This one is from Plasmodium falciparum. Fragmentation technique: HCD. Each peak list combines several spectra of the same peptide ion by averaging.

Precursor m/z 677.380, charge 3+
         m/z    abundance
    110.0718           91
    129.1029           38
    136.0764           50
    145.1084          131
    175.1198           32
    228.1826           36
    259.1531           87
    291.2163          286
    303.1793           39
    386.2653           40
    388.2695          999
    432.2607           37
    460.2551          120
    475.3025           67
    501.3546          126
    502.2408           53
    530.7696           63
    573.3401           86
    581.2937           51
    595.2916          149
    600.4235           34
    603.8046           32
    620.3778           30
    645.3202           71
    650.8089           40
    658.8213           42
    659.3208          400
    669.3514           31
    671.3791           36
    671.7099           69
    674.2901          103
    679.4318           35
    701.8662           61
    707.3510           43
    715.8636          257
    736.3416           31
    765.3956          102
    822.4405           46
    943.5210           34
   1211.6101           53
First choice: [+144.1021]-NNEGDK[+144.1021]NEQLVIPK[+144.1021] 99%
PTMs: an iTRAQ 4-plex tag on the N-terminus, an iTRAQ 4-plex tag on K6 and an iTRAQ 4-plex tag on K14; Intensity explained: 72%; Bonds covered: 10 of 13; Order not fixed by the main ion series: N2-E3, G4-D5, K6-N7
Interpreted peaks: 291.2163 [y1]; 388.2695 [y2]; 501.3546 [y3]; 600.4235 [y4]; 259.1531 [b1]; 502.2408 [b3]; 674.2901 [b5]; 530.7696 [b7 2+]; 595.2916 [b8 2+]; 659.3208 [b9 2+]; 715.8636 [b10 2+]; 765.3956 [b11 2+]; 650.8089 [b9-NH3 2+]; 707.3510 [b10-NH3 2+]; 671.3791 [p-H2O 3+]; 671.7099 [p-NH3 3+]; 145.1084 [intact tag]